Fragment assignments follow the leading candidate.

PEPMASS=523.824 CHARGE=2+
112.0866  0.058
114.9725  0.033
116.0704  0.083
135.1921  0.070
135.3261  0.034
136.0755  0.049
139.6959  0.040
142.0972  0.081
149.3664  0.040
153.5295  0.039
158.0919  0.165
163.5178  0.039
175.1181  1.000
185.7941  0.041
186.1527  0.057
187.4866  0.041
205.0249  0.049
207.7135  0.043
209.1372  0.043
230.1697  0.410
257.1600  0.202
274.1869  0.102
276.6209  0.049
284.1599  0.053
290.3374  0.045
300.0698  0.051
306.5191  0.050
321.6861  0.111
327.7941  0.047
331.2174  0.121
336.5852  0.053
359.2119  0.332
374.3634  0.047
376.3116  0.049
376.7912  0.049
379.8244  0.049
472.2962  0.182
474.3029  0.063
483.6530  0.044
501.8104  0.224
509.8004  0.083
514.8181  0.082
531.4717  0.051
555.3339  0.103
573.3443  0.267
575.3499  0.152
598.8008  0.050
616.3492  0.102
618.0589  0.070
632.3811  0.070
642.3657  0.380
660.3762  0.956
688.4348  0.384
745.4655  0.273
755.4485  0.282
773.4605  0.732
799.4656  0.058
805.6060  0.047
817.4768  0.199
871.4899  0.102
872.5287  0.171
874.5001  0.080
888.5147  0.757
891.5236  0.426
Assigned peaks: y1 = 175.1181; y2 = 274.1869; y4 = 474.3029; y5 = 575.3499; y6 = 688.4348; b1 = 359.2119; b2 = 472.2962; b3 = 573.3443; b4 = 660.3762; b5 = 773.4605; b6 = 872.5287; y1-NH3 = 158.0919; y2-NH3 = 257.1600; b3-H2O = 555.3339; b4-H2O = 642.3657; b5-H2O = 755.4485; a1 = 331.2174; a4 = 632.3811; a5 = 745.4655; prec-H2O^2 = 514.8181; Imm-R-NH3 = 112.0866; tag ion = 230.1697
Hits:
1. (tmt)-ELTSLVR 50%
2. (tmt)-EITSLVR 50%
Mass alone cannot separate the I and L versions.

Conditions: Digestion: trypsin. Instrument | Orbitrap Fusion Lumos.